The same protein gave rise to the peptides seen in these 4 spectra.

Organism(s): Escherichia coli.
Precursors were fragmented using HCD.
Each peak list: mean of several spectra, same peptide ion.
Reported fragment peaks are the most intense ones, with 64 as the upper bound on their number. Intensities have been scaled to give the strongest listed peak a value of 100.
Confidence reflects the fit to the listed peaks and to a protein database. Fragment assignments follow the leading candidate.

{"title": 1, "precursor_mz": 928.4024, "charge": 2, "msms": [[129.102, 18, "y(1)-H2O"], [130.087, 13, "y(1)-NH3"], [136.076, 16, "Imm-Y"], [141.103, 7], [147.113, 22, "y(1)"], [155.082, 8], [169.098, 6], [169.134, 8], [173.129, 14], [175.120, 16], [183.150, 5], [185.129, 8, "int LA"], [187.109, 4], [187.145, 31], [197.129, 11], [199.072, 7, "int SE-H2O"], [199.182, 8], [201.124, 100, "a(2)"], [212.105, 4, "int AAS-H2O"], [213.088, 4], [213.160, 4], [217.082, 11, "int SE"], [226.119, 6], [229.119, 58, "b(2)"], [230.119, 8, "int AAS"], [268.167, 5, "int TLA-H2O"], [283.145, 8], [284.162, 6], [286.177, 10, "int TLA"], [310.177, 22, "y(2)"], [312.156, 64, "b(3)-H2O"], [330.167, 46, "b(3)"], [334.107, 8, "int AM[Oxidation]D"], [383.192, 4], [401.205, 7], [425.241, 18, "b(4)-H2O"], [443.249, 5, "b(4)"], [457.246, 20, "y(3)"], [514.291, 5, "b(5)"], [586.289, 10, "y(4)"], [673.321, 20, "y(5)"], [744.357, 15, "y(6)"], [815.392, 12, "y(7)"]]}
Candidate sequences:
1. DITLAM[Oxidation]DC[Hex]AASEFYK	firm

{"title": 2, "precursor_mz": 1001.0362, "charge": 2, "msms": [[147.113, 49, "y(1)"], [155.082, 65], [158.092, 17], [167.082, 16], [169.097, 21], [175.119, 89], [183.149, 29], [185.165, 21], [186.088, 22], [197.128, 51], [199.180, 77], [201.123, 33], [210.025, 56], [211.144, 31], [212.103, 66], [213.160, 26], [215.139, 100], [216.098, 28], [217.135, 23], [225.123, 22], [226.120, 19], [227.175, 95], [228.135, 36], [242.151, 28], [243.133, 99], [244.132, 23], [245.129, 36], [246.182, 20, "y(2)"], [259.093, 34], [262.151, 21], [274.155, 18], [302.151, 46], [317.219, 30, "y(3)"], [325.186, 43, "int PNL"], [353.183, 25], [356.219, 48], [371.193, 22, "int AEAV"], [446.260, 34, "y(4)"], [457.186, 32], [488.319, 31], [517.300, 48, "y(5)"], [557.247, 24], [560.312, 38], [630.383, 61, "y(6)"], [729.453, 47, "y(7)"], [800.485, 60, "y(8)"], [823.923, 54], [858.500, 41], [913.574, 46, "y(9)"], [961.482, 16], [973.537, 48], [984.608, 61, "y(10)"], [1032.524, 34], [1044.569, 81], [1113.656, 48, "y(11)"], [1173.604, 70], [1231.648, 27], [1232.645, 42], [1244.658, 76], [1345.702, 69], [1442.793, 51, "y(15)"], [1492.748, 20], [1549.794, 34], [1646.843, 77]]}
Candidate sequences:
1. YAPNLGSNAEALAVIAEAVK	firm

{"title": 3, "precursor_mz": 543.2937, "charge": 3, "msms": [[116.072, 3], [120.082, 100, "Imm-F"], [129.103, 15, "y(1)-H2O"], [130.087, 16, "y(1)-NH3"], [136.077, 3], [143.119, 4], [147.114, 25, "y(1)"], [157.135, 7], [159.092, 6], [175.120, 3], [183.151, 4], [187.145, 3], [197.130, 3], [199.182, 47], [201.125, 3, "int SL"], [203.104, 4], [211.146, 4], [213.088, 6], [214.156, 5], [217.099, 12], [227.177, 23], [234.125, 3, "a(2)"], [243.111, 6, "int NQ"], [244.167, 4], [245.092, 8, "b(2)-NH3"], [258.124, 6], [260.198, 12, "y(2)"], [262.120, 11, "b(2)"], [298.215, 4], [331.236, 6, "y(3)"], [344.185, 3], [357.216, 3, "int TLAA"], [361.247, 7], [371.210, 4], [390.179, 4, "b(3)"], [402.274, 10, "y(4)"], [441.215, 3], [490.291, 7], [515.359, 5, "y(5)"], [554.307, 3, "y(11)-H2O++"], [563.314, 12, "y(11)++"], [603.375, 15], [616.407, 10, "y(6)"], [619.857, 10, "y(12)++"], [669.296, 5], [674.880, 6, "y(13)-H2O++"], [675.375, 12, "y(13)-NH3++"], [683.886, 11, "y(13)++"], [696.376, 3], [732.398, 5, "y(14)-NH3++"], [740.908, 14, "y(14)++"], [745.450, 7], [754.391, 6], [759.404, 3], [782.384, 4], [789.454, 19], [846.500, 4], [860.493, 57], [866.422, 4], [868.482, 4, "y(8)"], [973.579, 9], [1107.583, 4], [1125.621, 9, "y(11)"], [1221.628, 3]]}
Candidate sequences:
1. FNQIGSLTETLAAIK with a sodium ion in place of a proton (+21.982 Da) (unlocalised)	firm

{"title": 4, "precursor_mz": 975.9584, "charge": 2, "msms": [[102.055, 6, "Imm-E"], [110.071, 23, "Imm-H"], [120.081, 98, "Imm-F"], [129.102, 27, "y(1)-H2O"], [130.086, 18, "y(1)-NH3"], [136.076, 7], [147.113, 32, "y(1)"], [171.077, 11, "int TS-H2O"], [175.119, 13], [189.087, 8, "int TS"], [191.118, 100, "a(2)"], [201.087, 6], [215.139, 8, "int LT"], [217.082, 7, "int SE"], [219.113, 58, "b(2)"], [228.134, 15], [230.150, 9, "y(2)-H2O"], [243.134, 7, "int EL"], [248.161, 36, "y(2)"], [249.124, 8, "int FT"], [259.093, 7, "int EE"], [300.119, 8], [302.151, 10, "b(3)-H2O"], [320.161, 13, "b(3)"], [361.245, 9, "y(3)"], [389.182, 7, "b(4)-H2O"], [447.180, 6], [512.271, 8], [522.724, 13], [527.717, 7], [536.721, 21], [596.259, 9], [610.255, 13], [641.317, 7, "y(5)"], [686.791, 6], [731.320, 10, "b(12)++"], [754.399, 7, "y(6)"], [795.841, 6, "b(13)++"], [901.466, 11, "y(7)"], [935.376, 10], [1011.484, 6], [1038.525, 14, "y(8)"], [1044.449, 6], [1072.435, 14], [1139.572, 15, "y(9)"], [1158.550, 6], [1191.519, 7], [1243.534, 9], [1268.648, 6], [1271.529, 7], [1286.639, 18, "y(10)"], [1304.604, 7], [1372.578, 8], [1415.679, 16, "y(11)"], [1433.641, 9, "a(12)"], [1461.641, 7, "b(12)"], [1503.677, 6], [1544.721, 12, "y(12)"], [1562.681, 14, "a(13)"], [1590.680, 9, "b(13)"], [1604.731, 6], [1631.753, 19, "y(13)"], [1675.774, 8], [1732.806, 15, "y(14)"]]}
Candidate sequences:
1. AFTSEEFTHFLEELTK with a sodium ion in place of a proton (+21.982 Da) (unlocalised)	firm

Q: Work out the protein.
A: Enolase (eno, P0A6P9).

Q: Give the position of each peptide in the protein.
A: YAPNLGSNAEALAVIAEAVK (212-231), DITLAMDCAASEFYK (240-254), AFTSEEFTHFLEELTK (267-282), FNQIGSLTETLAAIK (343-357).

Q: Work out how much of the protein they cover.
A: 66 of its 432 residues (15%).